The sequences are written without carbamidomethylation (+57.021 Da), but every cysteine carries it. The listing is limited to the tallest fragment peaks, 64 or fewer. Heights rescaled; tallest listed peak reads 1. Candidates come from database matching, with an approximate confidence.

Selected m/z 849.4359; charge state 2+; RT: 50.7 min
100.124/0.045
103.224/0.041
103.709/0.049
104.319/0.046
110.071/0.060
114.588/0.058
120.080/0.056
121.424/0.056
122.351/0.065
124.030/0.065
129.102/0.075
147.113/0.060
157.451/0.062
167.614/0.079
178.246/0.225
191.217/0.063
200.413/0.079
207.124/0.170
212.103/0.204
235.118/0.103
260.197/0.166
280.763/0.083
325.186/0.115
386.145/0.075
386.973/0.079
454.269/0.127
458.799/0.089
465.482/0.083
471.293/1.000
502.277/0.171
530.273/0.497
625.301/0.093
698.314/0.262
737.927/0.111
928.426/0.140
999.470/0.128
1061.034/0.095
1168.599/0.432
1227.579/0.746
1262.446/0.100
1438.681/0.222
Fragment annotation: 471.293: y4 | 1227.579: b11 | 530.273: b5 | 1168.599: y10 | 698.314: int(PWDALD) | 1438.681: b13 | 212.103: int(PN) | 502.277: a5 | 207.124: int(PH-CO) | 260.197: y2 | 928.426: b8 | 999.470: b9 | 454.269: y4-NH3 | 325.186: int(PNL) | 235.118: int(PH) | 129.102: y1-H2O | 110.071: imm. H | 147.113: y1
Peptide call: [-17.0265]-QLAPHPWDALDPNLK (prob. 90%)
Monoisotopic mass: 1696.8573 Da | Mass error: -0.0 ppm | Explained intensity: 72% | Backbone bonds with an ion: 6 of 14 | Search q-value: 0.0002 | Precursor neutral mass: 1696.857 Da

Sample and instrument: In terms of species, the sample is from Prevotella intermedia ATCC 25611 = DSM 20706. The sample: strain: ATCC 25611. Protease: trypsin. Spectra from Orbitrap Fusion Lumos.